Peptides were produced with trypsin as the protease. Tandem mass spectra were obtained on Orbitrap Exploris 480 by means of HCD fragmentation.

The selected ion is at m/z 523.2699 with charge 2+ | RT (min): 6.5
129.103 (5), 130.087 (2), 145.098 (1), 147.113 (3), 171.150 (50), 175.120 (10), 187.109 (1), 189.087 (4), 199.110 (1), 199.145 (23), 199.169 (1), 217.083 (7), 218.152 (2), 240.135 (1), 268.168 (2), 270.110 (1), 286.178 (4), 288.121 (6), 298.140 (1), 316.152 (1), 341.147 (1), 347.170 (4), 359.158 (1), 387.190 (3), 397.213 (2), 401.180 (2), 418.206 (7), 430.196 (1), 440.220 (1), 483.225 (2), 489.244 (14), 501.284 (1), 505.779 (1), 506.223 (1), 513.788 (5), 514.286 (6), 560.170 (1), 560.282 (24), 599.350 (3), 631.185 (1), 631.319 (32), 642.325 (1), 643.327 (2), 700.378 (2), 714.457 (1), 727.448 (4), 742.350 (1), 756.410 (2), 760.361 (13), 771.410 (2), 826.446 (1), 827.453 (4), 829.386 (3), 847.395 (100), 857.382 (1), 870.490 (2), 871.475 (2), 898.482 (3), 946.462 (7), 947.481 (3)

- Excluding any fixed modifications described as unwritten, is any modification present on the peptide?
  Modifications to report: none.

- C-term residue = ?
  That is arginine (R).

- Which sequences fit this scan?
  VVSEAAAAGDR - 99%

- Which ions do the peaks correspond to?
  - 175.120: y1+
- 347.170: y3+
- 418.206: y4+
- 489.244: y5+
- 560.282: y6+
- 631.319: y7+
- 760.361: y8+
- 847.395: y9+
- 946.462: y10+
- 199.145: b2+
- 286.178: b3+
- 401.180: y4-NH3+
- 742.350: y8-H2O+
- 829.386: y9-H2O+
- 268.168: b3-H2O+
- 397.213: b4-H2O+
- 171.150: a2+
- 187.109: internal VS
- 189.087: internal SE-CO
- 217.083: internal SE
- 270.110: internal SEA-H2O
- 288.121: internal SEA
- 298.140: internal VSE-H2O
- 316.152: internal VSE
- 359.158: internal SEAA
- 387.190: internal VSEA